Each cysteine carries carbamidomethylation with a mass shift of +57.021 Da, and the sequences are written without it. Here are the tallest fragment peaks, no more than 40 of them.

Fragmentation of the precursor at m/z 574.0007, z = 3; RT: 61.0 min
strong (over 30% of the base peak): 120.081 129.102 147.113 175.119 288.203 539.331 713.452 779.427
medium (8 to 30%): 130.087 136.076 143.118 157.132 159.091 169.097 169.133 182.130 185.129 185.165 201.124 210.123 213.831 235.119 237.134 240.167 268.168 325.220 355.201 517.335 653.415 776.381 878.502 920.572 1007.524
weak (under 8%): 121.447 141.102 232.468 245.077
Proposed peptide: KPVPLDEVEPVSAIVK
Confidence: high
Other possibilities: none
Elemental formula: C79H134N18O24 | Calculated monoisotopic mass: 1718.9818 Da | Matched intensity: 43% | Backbone bonds with an ion: 6 of 15 | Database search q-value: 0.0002 | Neutral mass: 1718.980 Da
Labelled peaks:
* 129.102 = y1-H2O
* 130.087 = y1-NH3
* 147.113 = y1
* 325.220 = b3
* 517.335 = y5
* 713.452 = y7
* 779.427 = b7
* 878.502 = b8
* 1007.524 = b9

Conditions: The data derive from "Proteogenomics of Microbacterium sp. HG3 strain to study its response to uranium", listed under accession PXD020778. The sample was prepared from Microbacterium sp. Recorded for this sample: strain: HG3. The proteins underwent trypsin digestion. Mass spectrometer used: Q Exactive HF.